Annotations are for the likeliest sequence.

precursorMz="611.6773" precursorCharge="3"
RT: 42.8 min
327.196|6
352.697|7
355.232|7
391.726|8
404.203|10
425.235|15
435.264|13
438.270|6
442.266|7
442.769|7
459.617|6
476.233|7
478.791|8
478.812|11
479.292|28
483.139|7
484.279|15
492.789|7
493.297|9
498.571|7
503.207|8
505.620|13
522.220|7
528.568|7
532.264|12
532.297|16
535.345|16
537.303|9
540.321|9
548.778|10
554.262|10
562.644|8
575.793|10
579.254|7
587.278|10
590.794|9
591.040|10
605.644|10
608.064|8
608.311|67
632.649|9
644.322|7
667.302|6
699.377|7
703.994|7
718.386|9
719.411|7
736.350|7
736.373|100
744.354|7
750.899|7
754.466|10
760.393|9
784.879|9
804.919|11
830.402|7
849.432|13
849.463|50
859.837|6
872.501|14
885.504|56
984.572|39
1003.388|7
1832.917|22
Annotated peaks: 608.311 is y5, 736.373 is y6, 849.463 is y7, 425.235 is y7^2, 885.504 is b8, 984.572 is b9, 492.789 is b9^2, 438.270 is b4-H2O, 484.279 is b9-NH3^2, 540.321 is b10-H2O^2
Best match: EKVVTTLNVIQAQYAR (probable, 90%)
Modifications: none; Monoisotopic mass: 1832.0156 Da; Error: -3.0 ppm; Explained intensity: 42%; Bond coverage: 4 of 15; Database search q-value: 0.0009; Protein match: Unconventional myosin-Ia (MYO1A, P10568); Residues: 327-342

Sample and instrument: Organism: Bos taurus. The study examines the gut microbiome of a herd of rewilded cattle foraging on forest plants, grasses and seaweeds, using metagenomics, metaproteomics and plant DNA sequencing. Faecal samples from one collection period were analysed by metaproteomics to see which forages are digested and how microbial functions look. The sample: material: feces; setting: rewilded free-ranging herd, forest and coastal foraging; extract: microbial cell protein, in-gel tryptic digest. Digestion of the proteins employed trypsin. Data acquired on timsTOF Pro.